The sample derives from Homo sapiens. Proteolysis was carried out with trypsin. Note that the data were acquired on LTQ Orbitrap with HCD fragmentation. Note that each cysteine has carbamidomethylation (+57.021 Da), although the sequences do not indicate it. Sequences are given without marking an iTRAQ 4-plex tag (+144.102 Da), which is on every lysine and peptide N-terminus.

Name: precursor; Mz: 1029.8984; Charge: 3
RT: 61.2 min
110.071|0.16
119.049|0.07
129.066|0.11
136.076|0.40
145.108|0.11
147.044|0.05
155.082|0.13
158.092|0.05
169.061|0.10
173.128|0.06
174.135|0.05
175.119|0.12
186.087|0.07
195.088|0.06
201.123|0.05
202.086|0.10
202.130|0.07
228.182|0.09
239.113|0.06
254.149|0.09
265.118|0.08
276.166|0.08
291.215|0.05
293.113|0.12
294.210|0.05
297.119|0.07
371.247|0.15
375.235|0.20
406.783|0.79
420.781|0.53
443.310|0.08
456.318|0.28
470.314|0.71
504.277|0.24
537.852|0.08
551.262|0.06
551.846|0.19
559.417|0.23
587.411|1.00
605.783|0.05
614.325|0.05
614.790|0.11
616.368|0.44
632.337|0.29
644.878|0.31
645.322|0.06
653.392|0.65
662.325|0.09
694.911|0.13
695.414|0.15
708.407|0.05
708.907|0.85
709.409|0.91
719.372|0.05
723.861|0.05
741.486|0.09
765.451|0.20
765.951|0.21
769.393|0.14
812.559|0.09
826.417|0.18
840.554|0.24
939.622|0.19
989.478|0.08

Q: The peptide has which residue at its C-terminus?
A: It is arginine (R).

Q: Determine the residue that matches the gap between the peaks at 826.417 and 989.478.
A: A gap of 163.061 fits tyrosine (Y), residue mass 163.063.

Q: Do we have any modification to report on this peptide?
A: No.

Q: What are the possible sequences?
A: GLKPGVVYEGQLISIQQYGHQEVTR
Reliability: confident

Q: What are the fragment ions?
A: 587.411 is b3+ | 709.409 is b11++ isotope | 708.907 is b11++ | 470.314 is b7++ | 420.781 is b6++ | 616.368 is b9++ | 136.076 is Y immonium | 644.878 is b10++ | 632.337 is y5+ | 504.277 is y4+ | 840.554 is b6+ | 559.417 is a3+ | 765.951 is b12++ isotope | 765.451 is b12++ | 375.235 is y3+ | 939.622 is b7+ | 551.846 is b8++ | 826.417 is y7+ | 110.071 is H immonium | 371.247 is b5++ | 769.393 is y6+ | 155.082 is int. PG | 175.119 is y1+ | 293.113 is int. YE | 145.108 is intact tag | 614.790 is y10-NH3++ | 254.149 is int. PGV | 812.559 is a6+ | 741.486 is b5+ | 989.478 is y8+ | 276.166 is y2+ | 265.118 is int. YE-CO | 186.087 is int. GQ | 202.130 is b1+ | 173.128 is int. IS-CO | 195.088 is int. GH | 645.322 is int. PGVVYE | 174.135 is a1+ | 294.210 is b3++ | 614.325 is y5-H2O+ | 158.092 is y1-NH3+ | 201.123 is int. IS

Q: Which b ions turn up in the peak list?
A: b1, b3, b5, b6, b7, b8, b9, b10, b11 and b12.